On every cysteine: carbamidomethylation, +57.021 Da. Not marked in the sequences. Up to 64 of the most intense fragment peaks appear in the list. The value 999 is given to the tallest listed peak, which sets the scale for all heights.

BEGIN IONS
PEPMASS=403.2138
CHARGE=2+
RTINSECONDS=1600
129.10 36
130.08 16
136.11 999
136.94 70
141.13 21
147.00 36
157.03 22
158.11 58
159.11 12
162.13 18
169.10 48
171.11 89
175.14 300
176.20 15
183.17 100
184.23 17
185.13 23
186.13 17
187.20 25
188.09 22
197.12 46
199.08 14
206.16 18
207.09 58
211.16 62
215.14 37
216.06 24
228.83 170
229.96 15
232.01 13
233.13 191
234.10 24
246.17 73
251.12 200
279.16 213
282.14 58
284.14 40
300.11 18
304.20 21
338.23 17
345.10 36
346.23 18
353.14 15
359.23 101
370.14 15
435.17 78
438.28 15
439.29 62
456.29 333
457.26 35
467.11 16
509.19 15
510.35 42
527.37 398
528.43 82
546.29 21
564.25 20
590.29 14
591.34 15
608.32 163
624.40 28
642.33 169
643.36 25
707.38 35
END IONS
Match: YDAPIAR
Assignment confidence: firm
Close rivals: n/a
PTMs: none
Elemental formula: C36H56N10O11
Error: +0.1 ppm
Bonds covered: 6 of 6
Protein's organism: Mycolicibacterium smegmatis
Observed mass: 804.413 Da
Residues whose order the peaks leave open: none
What each peak is:
* 527.37 = y5+
* 456.29 = y4+
* 175.14 = y1+
* 279.16 = b2+
* 251.12 = a2+
* 228.83 = y4++
* 642.33 = y6+
* 359.23 = y3+
* 528.43 = y5+ isotope
* 246.17 = y2+
* 439.29 = y4-NH3+
* 158.11 = y1-NH3+
* 510.35 = y5-NH3+
* 457.26 = y4+ isotope
* 624.40 = y6-H2O+
* 643.36 = y6+ isotope
* 157.03 = y1-H2O+

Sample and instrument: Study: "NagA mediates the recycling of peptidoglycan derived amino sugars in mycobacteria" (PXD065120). Species sampled: Mycolicibacterium smegmatis. Whole-cell proteomics of Mycobacterium smegmatis wild type and a nagA deletion mutant grown in 7H9 medium to mid-exponential phase. The study asks how loss of the GlcNAc-6-P deacetylase NagA changes cell wall related protein abundance. The sample: material: whole cells; medium: Middlebrook 7H9; time: mid-exponential phase (OD600 0.8); genotype: nagA deletion mutant. Digestion: trypsin. The spectra were recorded on Orbitrap Fusion. MS2 resolution: low (0.5 m/z tolerance).